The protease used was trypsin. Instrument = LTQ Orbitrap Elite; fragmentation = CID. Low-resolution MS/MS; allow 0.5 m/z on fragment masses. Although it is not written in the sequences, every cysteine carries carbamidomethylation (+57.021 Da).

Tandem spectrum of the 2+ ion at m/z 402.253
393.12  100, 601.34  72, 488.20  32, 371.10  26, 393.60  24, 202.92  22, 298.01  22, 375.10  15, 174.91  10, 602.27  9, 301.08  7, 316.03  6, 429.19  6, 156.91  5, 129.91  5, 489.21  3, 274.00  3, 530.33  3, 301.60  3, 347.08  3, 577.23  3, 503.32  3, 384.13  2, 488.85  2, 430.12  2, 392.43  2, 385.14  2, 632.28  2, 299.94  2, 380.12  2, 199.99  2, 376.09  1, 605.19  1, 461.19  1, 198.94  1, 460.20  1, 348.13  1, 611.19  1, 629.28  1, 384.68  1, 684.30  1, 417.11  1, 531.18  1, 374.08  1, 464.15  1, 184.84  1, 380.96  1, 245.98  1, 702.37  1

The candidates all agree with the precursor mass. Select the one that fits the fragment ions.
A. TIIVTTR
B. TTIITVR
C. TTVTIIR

B fits best. b and y ions matched: 3 for A, 12 for B and 6 for C.

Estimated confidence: 99%
Assignments: 393.12 [parent-H2O^2], 601.34 [y5], 488.20 [y4], 202.92 [b2], 298.01 [b3-H2O], 375.10 [y3], 174.91 [y1 or a2], 602.27 [y5 M+1], 301.08 [y5^2], 316.03 [b3], 429.19 [b4], 156.91 [y1-H2O], 274.00 [y2], 530.33 [b5], 430.12 [b4 M+1], 376.09 [y3 M+1], 531.18 [b5 M+1]